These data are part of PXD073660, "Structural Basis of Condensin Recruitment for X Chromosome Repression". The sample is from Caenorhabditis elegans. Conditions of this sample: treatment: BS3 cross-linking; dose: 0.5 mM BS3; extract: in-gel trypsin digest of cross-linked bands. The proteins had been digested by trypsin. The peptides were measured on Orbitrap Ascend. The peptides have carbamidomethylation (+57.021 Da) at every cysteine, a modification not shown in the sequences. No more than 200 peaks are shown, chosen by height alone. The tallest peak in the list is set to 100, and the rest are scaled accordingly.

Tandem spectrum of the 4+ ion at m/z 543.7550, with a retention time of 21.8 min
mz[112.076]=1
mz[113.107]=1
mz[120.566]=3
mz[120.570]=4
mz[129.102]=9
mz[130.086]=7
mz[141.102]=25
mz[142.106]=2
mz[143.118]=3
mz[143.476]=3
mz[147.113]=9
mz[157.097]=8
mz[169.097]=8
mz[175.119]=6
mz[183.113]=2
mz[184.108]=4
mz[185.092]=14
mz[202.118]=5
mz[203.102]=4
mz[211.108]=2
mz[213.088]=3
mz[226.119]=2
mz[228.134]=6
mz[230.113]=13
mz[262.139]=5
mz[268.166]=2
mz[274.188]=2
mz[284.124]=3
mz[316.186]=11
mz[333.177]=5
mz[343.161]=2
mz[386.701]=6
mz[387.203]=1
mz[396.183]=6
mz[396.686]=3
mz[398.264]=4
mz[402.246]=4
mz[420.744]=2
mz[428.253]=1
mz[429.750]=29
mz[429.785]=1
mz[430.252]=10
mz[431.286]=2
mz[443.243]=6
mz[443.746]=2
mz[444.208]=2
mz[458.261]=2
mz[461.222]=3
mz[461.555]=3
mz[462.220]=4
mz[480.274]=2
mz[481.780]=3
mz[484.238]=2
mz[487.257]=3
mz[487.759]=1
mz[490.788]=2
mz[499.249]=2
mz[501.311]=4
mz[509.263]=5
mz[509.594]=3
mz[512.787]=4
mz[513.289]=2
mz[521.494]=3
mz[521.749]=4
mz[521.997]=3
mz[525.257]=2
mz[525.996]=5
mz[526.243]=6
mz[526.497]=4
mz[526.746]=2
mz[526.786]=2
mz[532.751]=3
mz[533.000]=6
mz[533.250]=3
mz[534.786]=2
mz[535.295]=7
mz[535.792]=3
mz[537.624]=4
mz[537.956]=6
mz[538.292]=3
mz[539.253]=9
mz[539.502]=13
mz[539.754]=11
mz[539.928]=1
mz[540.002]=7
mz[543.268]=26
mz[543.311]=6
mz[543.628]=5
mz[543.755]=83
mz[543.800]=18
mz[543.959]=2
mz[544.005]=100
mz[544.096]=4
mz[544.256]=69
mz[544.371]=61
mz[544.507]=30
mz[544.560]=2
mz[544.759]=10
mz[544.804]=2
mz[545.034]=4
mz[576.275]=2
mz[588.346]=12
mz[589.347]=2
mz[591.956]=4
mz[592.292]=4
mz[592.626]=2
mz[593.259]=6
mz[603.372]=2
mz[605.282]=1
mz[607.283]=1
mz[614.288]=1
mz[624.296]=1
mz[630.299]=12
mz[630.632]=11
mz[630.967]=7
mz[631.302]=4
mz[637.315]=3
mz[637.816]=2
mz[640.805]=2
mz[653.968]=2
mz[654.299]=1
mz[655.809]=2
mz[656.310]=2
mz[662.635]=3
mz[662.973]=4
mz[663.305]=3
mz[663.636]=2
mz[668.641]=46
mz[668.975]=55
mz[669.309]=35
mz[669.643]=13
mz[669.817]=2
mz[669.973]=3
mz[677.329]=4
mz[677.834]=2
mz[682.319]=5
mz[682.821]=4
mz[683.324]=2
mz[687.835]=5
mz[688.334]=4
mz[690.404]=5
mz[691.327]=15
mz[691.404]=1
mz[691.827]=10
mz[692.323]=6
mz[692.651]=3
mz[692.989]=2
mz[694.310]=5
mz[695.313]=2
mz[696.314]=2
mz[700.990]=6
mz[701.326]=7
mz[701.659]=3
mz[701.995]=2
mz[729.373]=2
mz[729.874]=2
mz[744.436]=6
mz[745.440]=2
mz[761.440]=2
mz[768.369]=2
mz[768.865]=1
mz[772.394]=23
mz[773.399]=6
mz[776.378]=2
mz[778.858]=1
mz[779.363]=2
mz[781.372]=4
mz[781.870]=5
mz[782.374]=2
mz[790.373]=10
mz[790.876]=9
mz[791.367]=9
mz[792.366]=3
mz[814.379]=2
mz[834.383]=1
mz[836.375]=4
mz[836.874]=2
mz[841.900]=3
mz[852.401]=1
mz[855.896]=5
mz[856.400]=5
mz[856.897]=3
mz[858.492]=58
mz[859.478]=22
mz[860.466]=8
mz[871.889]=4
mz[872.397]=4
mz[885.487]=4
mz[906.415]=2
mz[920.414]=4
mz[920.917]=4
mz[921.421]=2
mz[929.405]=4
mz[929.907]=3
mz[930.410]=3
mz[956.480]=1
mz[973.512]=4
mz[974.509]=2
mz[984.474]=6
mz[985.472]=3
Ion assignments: y1-H2O at 129.10, y1-NH3 at 130.09, a2 at 141.10, a2 isotope at 142.11, y1 at 147.11, b2 at 169.10, y2 at 262.14, b3 at 284.12, y3 at 333.18, y7++ at 396.18, y7++ isotope at 396.69, y4-H2O at 444.21, b13+++ at 461.22, b13+++ isotope at 461.56, y4 at 462.22, y10-H2O++ at 521.75, precursor-H2O++++ at 539.25, precursor-NH3++++ at 539.50, precursor-NH3++++ isotope at 539.75, y15+++ at 539.93, precursor-NH3++++ 2nd isotope at 540.00, precursor++++ at 543.76, precursor++++ isotope at 544.01, precursor++++ 2nd isotope at 544.26, precursor++++ 3rd isotope at 544.51, y16+++ at 591.96, y16+++ isotope at 592.29, y16+++ 2nd isotope at 592.63, y5 at 593.26, b11++ at 605.28, y17+++ at 630.30, y17+++ isotope at 630.63, y17+++ 2nd isotope at 630.97, y17+++ 3rd isotope at 631.30, y12++ at 637.32, y12++ isotope at 637.82, b12++ at 640.81, y18+++ at 668.64, y18+++ isotope at 668.98, y18+++ 2nd isotope at 669.31, y18+++ 3rd isotope at 669.64, b13-H2O++ at 682.32, b13-H2O++ isotope at 682.82, b13-H2O++ 2nd isotope at 683.32, y13++ at 687.84, y13++ isotope at 688.33, b13++ at 691.33, b13++ isotope at 691.83, b13++ 2nd isotope at 692.32, y6 at 694.31, y6 isotope at 695.31, y6 2nd isotope at 696.31, b15-H2O++ at 781.37, b15-NH3++ at 781.87, b15-NH3++ isotope at 782.37, b15++ at 790.37, b15++ isotope at 790.88, y7 at 791.37, y7 isotope at 792.37, b16++ at 855.90, b16++ isotope at 856.40, b16++ 2nd isotope at 856.90, b17++ at 920.41, b17++ isotope at 920.92, b17++ 2nd isotope at 921.42
Peptide call: (+26)-AADDRNETGRPATPTMEADK
Conf.: 0.70
Alternative assignments: anything else, 0.30
Neutral mass: 2170.991 Da